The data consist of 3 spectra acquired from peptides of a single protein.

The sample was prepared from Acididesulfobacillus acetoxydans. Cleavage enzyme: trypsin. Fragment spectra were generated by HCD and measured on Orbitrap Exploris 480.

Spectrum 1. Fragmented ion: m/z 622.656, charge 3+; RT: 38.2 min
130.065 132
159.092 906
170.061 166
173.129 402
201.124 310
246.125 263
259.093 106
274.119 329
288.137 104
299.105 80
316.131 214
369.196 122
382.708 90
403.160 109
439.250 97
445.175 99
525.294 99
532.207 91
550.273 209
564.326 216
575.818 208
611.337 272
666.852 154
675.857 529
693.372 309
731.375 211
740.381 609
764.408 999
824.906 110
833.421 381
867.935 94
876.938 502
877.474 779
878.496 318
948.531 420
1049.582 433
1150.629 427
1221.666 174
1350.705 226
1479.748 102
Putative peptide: ISWEEATTAIAENFRK 99%
Ions assigned: 159.092 is imm(W); 173.129 is a2; 201.124 is b2; 246.125 is internal SW-CO; 259.093 is internal EE; 274.119 is internal SW; 288.137 is internal WE-CO; 316.131 is internal WE; 369.196 is b3-H2O; 382.708 is y6++; 439.250 is y7++; 445.175 is internal WEE; 525.294 is y9++; 532.207 is internal SWEE; 564.326 is y4; 575.818 is y10++; 611.337 is y11++; 666.852 is y12-H2O++; 675.857 is y12++; 693.372 is y5; 731.375 is y13-H2O++; 740.381 is y13++; 764.408 is y6; 824.906 is y14-NH3++; 833.421 is y14++; 867.935 is y15-H2O++; 876.938 is y15++; 948.531 is y8; 1049.582 is y9; 1150.629 is y10; 1221.666 is y11; 1350.705 is y12; 1479.748 is y13

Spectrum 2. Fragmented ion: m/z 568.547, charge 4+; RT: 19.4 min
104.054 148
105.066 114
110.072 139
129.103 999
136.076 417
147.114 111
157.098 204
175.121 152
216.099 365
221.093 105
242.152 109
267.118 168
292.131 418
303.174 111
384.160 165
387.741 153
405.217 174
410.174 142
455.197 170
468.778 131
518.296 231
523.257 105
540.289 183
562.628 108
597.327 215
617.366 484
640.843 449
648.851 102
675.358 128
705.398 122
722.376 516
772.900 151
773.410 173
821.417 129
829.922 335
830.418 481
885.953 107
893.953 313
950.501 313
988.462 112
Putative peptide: GVSQLQNTYSPDRVKYPYR 99%
Ions assigned: 129.103 is a2; 136.076 is imm(Y); 157.098 is b2; 175.121 is y1; 216.099 is internal SQ; 242.152 is internal QL; 540.289 is y8-NH3++; 597.327 is y9++; 640.843 is y10++; 722.376 is y11++; 772.900 is y12++; 829.922 is y13++; 830.418 is y13++ M+1; 893.953 is y14++; 950.501 is y15++

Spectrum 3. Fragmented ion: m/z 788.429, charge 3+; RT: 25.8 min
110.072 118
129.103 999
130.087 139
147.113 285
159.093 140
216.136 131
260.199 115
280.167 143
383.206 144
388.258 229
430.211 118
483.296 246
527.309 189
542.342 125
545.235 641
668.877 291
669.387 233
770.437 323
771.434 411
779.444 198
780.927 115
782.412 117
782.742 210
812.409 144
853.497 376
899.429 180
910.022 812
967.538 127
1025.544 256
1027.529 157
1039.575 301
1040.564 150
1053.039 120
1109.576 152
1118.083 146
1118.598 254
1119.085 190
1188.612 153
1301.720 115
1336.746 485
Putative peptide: KWDDPGLSKPSLWGTHAVGALK 99%
Ions assigned: 110.072 is imm(H); 129.103 is y1-H2O; 130.087 is y1-NH3; 147.113 is y1; 159.093 is imm(W); 216.136 is internal SK; 260.199 is y2; 388.258 is y4; 430.211 is b3; 483.296 is internal PGLSK; 545.235 is b4; 668.877 is y13++; 779.444 is y8-NH3; 853.497 is y9; 899.429 is b8; 910.022 is y18++; 967.538 is y19++; 1027.529 is b9; 1039.575 is y10; 1109.576 is y21-NH3++; 1118.083 is y21++; 1336.746 is y13

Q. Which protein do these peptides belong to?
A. Dimethyl sulfoxide reductase DmsA (DEACI_1722, A0A8S0WHC7).

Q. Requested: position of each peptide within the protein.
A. GVSQLQNTYSPDRVKYPYR (101-119), ISWEEATTAIAENFRK (132-147), KWDDPGLSKPSLWGTHAVGALK (353-374).

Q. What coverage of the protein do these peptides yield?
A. 57 out of 826 residues (7%).